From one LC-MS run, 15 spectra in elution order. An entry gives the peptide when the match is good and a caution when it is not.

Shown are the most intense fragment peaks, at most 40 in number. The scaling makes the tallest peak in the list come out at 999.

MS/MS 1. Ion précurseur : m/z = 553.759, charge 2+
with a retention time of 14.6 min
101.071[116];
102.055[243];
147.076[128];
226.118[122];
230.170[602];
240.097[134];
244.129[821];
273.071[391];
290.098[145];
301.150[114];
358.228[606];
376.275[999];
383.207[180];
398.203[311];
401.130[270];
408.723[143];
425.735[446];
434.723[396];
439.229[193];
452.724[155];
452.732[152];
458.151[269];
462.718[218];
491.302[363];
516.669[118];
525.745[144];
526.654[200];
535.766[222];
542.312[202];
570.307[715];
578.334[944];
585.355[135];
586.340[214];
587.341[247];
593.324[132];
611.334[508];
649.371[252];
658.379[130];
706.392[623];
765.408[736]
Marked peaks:
Q immonium	101.071
y1	147.076
y2-H2O	226.118
cleaved tag	230.170
y2	244.129
y3	301.150
b1	358.228
y4	398.203
b3	542.312
b4-H3PO4	611.334
b6-H3PO4	765.408
Match: (tmt)-QPSS(ph)PGPQ (confident)
Modifications: a TMT 6/10/11-plex tag on the N-terminus and phosphorylation on S4 | From protein: Alpha-1-syntrophin (Snta1, Q61234) | Species: Mus musculus

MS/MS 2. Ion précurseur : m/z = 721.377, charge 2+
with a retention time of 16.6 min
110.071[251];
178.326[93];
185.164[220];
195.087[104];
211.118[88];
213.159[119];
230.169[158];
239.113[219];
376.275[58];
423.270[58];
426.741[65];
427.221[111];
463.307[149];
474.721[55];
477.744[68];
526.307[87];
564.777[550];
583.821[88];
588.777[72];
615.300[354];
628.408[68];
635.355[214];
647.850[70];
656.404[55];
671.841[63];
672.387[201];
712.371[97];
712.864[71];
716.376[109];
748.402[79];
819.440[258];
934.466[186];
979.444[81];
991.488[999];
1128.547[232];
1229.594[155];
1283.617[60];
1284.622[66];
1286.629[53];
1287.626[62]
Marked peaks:
cleaved tag	230.169
y1	376.275
y2	463.307
a4	628.408
y4	635.355
b4	656.404
y7-H2O	979.444
Match: (tmt)-RGNVC(mmts)GDSK(tmt) as its M+2 isotope (leaning)

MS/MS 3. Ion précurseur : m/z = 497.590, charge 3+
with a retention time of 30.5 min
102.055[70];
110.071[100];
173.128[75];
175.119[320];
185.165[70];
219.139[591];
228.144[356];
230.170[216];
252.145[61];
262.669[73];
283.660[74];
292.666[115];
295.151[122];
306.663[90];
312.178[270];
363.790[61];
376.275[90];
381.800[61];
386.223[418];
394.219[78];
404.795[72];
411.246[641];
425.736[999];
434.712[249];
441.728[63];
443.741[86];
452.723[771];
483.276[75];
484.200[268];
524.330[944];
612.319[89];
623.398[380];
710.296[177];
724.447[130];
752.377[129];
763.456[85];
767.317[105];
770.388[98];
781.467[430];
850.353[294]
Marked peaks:
E immonium	102.055
H immonium	110.071
y1	175.119
cleaved tag	230.170
y4^2	262.669
y2-NH3	295.151
y2	312.178
b2-H3PO4	386.223
y3-NH3	394.219
y3	411.246
b3-H3PO4	483.276
b2	484.200
y4	524.330
b4-H3PO4	612.319
y5	623.398
b4	710.296
y6	724.447
y7-H2O	763.456
b5	767.317
b6-H3PO4	770.388
y7	781.467
b6-H2O	850.353
Match: (tmt)-SS(ph)PEGTVLVHR (leaning) or (tmt)-S(ph)SPEGTVLVHR (doubtful)
From protein: Uncharacterized protein C4orf54 homolog (E0CYV9) | Species: Mus musculus

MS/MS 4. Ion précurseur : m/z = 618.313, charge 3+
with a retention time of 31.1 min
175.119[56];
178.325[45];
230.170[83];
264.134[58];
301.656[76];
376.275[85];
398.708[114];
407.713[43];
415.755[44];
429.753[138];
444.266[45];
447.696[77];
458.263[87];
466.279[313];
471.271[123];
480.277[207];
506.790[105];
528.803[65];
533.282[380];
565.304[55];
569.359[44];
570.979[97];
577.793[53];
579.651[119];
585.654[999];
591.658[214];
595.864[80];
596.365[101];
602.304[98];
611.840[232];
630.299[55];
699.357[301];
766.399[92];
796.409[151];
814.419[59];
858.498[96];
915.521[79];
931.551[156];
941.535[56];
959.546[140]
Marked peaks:
y1	175.119
cleaved tag	230.170
y6-H3PO4^2	301.656
y8-H3PO4^2	398.708
b6^2	429.753
y8^2	447.696
b7-H2O^2	471.271
b7^2	480.277
b8^2	528.803
y5	533.282
b3-NH3	569.359
parent-H3PO4^3	585.654
y6-H3PO4	602.304
b10-H3PO4^2	611.840
y7-H3PO4	699.357
y8-H3PO4	796.409
b6	858.498
a7	931.551
b7-H2O	941.535
b7	959.546
Match: (tmt)-RTVGTNTPPS(ph)PGFGR (fairly confident)
Modifications: a TMT 6/10/11-plex tag on the N-terminus and phosphorylation on S10 | From protein: Tensin-1 (Tns1, E9Q0S6) | Species: Mus musculus

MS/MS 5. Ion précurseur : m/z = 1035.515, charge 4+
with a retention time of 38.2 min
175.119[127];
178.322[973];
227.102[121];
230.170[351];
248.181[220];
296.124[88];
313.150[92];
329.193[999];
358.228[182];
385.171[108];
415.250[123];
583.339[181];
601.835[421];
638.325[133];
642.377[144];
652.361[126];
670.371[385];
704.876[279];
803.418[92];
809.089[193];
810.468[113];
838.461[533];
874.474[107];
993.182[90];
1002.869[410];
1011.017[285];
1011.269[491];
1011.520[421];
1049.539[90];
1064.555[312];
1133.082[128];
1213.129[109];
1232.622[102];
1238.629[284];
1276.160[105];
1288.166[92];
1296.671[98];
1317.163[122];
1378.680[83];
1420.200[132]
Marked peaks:
y1	175.119
internal PE	227.102
cleaved tag	230.170
internal PSQ	313.150
y3	329.193
b1	358.228
b2	415.250
b4	583.339
y11^2	601.835
y6	638.325
a5	642.377
b5-H2O	652.361
b5	670.371
y13-H3PO4^2	704.876
a7	810.468
b7	838.461
b9	1064.555
y25-H3PO4^2	1296.671
Match: (tmt)-QGPASPAPEPSQAPAPPSPTRPAPDHS(ph)PPLTRPPDGPR as its M+2 isotope (leaning) or (tmt)-QGPASPAPEPSQAPAPPS(ph)PTRPAPDHSPPLTRPPDGPR as its M+2 isotope (doubtful)
From protein: Nitric oxide synthase 3 (Nos3, P70313) | Species: Mus musculus

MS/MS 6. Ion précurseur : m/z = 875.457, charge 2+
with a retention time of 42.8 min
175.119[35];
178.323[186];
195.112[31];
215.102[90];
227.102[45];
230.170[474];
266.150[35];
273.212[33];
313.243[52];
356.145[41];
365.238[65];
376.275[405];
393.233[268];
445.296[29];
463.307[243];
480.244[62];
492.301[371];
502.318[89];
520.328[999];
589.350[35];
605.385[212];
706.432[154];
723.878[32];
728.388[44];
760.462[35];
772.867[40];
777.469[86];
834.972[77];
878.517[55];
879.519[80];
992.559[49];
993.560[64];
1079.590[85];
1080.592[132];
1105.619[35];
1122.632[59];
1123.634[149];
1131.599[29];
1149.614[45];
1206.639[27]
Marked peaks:
cleaved tag	230.170
a1	365.238
y1	376.275
b1	393.233
y2-H2O	445.296
y2	463.307
b2	492.301
y3-H2O	502.318
y3	520.328
b3	605.385
b4	706.432
b5	777.469
b6	878.517
b6 isotope	879.519
b7	992.559
b7 isotope	993.560
b8	1079.590
b8 isotope	1080.592
Match: (tmt)-YVITATNSC(mmts)GSK(tmt) as its M+2 isotope (confident)
Modifications: a TMT 6/10/11-plex tag on the N-terminus, methylthio (MMTS) blocking on C9 and a TMT 6/10/11-plex tag on K12 | From protein: Titin (Ttn, A2ASS6) | Species: Mus musculus

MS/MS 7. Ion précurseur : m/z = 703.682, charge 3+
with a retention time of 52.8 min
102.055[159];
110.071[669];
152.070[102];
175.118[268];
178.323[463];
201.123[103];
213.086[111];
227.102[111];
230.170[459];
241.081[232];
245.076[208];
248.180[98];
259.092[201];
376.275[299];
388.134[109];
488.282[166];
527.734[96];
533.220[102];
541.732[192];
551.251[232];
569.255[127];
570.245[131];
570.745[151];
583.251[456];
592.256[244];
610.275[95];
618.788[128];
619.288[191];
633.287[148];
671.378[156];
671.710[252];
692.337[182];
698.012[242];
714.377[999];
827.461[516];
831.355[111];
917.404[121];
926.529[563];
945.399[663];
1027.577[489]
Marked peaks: none made
Match: no reliable match

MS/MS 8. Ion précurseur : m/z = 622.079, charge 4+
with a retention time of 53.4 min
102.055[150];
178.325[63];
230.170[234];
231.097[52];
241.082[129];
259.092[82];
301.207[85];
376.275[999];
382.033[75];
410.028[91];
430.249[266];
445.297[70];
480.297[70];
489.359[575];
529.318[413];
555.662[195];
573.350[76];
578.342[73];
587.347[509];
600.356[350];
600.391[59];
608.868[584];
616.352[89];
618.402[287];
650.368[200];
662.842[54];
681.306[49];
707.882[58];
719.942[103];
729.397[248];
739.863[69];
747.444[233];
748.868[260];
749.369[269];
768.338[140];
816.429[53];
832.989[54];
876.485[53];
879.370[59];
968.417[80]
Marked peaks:
E immonium	102.055
cleaved tag	230.170
internal EE-CO	231.097
internal EE-H2O	241.082
internal EE	259.092
b1	301.207
y1	376.275
b2	430.249
internal SK(tmt)	445.297
y2	489.359
b3	529.318
b7-H2O^2	578.342
b7^2	587.347
b4	600.356
y3-H2O	600.391
y3	618.402
b8^2	662.842
internal K(tmt)C(triox)GD	681.306
b5	729.397
b10-H2O^2	739.863
y4	747.444
b10^2	748.868
b10^2 isotope	749.369
b6	816.429
y5	876.485
Match: (tmt)-AEVAESK(tmt)C(triox)GDLEEELK(tmt) (fairly confident)
Modifications: a TMT 6/10/11-plex tag on the N-terminus, a TMT 6/10/11-plex tag on K7, trioxidation on C8 and a TMT 6/10/11-plex tag on K16 | From protein: Tropomyosin beta chain (Tpm2, P58774) | Species: Mus musculus

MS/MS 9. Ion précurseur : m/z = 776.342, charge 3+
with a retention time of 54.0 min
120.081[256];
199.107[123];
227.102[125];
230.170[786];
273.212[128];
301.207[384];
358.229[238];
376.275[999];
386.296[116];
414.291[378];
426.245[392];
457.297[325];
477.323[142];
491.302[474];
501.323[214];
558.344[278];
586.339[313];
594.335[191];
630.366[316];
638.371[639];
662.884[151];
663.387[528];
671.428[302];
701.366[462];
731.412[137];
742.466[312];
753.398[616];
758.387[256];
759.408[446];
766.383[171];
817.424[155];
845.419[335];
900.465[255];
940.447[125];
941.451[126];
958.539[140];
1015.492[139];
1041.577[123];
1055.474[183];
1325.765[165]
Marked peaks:
F immonium	120.081
cleaved tag	230.170
b2	358.229
y1	376.275
b3	457.297
y2	491.302
a4	558.344
b4	586.339
y3	638.371
b5	701.366
y4	753.398
b6	758.387
a7	817.424
b7	845.419
y5	900.465
y6	1015.492
Match: (tmt)-GAVEDGSGS(ph)ENDFDFN(deam)K(tmt) (fairly confident)
Modifications: a TMT 6/10/11-plex tag on the N-terminus, phosphorylation on S9, deamidation on N16 and a TMT 6/10/11-plex tag on K17 | From protein: Immunoglobulin-like and fibronectin type III domain-containing protein 1 (Igfn1, Q3KNY0) | Species: Mus musculus

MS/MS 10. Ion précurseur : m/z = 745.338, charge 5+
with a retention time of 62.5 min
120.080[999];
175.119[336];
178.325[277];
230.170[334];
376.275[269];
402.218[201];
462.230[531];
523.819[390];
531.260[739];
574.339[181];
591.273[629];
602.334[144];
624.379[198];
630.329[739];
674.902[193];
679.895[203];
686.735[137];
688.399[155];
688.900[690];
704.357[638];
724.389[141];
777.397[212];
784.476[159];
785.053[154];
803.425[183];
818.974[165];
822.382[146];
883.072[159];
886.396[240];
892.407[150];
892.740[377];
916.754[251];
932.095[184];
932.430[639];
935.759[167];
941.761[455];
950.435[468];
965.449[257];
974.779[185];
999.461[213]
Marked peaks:
F immonium	120.080
y1	175.119
cleaved tag	230.170
b2	402.218
y4	462.230
b3	531.260
y5	591.273
a4	602.334
b4	630.329
y6	704.357
b5	777.397
y7	803.425
Match: (tmt)-GDEVFT(ph)ATEGRTHIEQRPDC(mmts)SSFVIESAER as its M+1 isotope (tentative) or (tmt)-GDEVFTATEGRTHIEQRPDC(mmts)SS(ph)FVIESAER as its M+1 isotope (doubtful) or (tmt)-GDEVFTAT(ph)EGRTHIEQRPDC(mmts)SSFVIESAER as its M+1 isotope (doubtful) or (tmt)-GDEVFTATEGRTHIEQRPDC(mmts)S(ph)SFVIESAER as its M+1 isotope (doubtful)
From protein: Myosin-binding protein C, fast-type (Mybpc2, Q5XKE0) | Species: Mus musculus

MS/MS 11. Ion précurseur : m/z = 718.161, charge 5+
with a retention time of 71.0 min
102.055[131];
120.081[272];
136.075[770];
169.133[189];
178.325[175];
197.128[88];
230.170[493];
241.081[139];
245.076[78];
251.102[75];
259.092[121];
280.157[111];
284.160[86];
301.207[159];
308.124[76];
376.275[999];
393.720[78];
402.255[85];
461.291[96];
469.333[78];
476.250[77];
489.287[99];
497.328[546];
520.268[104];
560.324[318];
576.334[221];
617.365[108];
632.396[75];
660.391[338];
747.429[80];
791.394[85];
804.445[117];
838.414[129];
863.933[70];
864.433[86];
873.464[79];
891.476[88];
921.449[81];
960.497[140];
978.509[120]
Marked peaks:
E immonium	102.055
F immonium	120.081
Y immonium	136.075
internal PV-CO	169.133
internal PV	197.128
cleaved tag	230.170
internal EE-H2O	241.081
internal ED	245.076
internal YS	251.102
internal EE	259.092
internal SPV	284.160
b1	301.207
internal YSG	308.124
y1	376.275
a3	469.333
b3	497.328
y2-H2O	576.334
a4	632.396
b4	660.391
b5	747.429
b6	804.445
y10-H2O^2	863.933
y10-NH3^2	864.433
b7-H2O	873.464
b7	891.476
y11-H2O^2	921.449
b8-H2O	960.497
b8	978.509
Match: (tmt)-APVYSGSSPVSGYFVDFK(tmt)EEDSGEW(diox)K(tmt) (doubtful)

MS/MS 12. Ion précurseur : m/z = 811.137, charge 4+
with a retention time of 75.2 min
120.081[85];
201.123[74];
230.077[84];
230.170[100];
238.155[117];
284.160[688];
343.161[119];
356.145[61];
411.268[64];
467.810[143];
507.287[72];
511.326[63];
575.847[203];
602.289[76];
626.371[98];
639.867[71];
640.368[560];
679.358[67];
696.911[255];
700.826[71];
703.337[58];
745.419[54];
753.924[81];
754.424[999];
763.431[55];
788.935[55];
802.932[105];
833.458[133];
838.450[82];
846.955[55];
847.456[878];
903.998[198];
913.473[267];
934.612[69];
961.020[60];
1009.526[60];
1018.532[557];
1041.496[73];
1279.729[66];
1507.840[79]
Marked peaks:
F immonium	120.081
cleaved tag	230.170
y6-H2O^2	343.161
b3-H3PO4	507.287
y5	602.289
y6	703.337
y8	913.473
Match: (tmt)-AHS(ph)PQPLPFDPEEPSQLFPLTPENSR as its M+2 isotope (doubtful)

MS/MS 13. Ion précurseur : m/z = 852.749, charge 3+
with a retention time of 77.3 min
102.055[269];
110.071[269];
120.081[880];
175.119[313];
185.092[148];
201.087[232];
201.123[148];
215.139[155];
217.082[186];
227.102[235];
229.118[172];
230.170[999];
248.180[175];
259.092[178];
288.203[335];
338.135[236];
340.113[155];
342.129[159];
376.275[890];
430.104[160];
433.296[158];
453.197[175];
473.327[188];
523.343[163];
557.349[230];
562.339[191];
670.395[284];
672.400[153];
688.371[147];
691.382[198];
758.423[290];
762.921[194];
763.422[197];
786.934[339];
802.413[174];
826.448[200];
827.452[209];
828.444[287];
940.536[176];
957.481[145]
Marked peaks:
E immonium	102.055
F immonium	120.081
y1	175.119
cleaved tag	230.170
b4	688.371
b5	802.413
Match: (tmt)-N(deam)TEINFQLGIEFDEVTADDR (tentative) or (tmt)-GITQEQMNEFRASFNHFDR (doubtful)

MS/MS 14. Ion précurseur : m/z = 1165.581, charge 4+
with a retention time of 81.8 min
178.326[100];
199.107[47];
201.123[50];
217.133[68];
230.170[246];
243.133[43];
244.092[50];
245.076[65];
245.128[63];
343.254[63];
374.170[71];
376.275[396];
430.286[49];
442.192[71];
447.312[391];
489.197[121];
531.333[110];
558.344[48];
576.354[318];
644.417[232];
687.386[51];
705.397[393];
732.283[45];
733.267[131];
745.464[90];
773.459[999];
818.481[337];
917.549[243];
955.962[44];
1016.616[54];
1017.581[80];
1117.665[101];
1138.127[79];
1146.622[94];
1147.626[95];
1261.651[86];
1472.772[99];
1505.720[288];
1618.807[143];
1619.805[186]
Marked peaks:
internal TV	201.123
internal PF-CO	217.133
cleaved tag	230.170
internal LE	243.133
internal NE	244.092
internal ED	245.076
internal PF	245.128
b1	343.254
internal EPF	374.170
y1	376.275
b2	430.286
y2	447.312
internal PFED	489.197
b3	531.333
y3-H2O	558.344
y3	576.354
b4	644.417
y4-H2O	687.386
y4	705.397
internal PFEDQ(deam)D	733.267
a5	745.464
b5	773.459
y5	818.481
y6	917.549
y7	1016.616
b7	1017.581
y8	1117.665
y16-NH3^2	1138.127
b8	1146.622
b8 isotope	1147.626
b9	1261.651
b11	1505.720
b12	1618.807
b12 isotope	1619.805
Match: (tmt)-LSTLEPFEDQ(deam)DLPT(ph)NELDESEK(tmt)EETITVVLEEAK(tmt) (fairly confident)
Modifications: a TMT 6/10/11-plex tag on the N-terminus, deamidation on Q10, phosphorylation on T14, a TMT 6/10/11-plex tag on K22 and a TMT 6/10/11-plex tag on K34 | From protein: Protein LTV1 homolog (Ltv1, Q6NSQ7) | Species: Mus musculus

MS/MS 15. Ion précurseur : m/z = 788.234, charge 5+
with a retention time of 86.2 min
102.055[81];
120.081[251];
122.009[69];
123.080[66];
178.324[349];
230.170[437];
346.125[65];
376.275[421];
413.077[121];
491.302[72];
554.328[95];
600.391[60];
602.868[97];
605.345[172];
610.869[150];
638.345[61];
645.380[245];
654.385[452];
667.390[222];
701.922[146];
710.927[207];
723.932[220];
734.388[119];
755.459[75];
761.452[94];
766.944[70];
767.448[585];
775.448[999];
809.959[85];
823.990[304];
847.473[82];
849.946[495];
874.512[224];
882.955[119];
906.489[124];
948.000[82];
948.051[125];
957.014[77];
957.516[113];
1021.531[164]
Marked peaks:
E immonium	102.055
F immonium	120.081
cleaved tag	230.170
y1	376.275
y2	491.302
b8^2	554.328
internal LEK(tmt)	600.391
y6^2	602.868
y3	605.345
b9^2	610.869
b10-H2O^2	645.380
b10^2	654.385
y7^2	667.390
b11-H2O^2	701.922
b11^2	710.927
y8^2	723.932
y4	734.388
y9^2	767.448
b12^2	775.448
y10^2	823.990
y5	847.473
b13^2	849.946
y11^2	874.512
b14^2	906.489
b15-H2O^2	948.000
y12^2	948.051
b15^2	957.014
b15^2 isotope	957.516
b16^2	1021.531
Match: (tmt)-LRNPPVNSLSLEC(mmts)LTEFTISLEK(tmt)LENDK(tmt) as its M+1 isotope (confident)
Modifications: a TMT 6/10/11-plex tag on the N-terminus, methylthio (MMTS) blocking on C13, a TMT 6/10/11-plex tag on K23 and a TMT 6/10/11-plex tag on K28 | From protein: Enoyl-CoA delta isomerase 1, mitochondrial (Eci1, P42125) | Species: Mus musculus

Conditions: The sample material stems from Mus musculus. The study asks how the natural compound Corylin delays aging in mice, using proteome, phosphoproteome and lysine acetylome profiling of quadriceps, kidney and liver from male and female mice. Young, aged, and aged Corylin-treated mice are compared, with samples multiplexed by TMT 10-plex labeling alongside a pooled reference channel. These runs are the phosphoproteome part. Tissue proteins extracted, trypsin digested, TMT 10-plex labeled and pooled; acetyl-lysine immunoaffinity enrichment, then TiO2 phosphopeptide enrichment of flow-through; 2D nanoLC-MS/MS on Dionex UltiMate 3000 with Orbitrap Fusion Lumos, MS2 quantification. The sample: strain: C57BL/6J; material: quadriceps muscle; extract: TiO2 phosphopeptide enrichment (acetyl-lysine flow-through); sex: female; mixed groups: young, aged, aged + Corylin, pooled reference. The proteins had been digested by trypsin. Recorded on Orbitrap Fusion Lumos.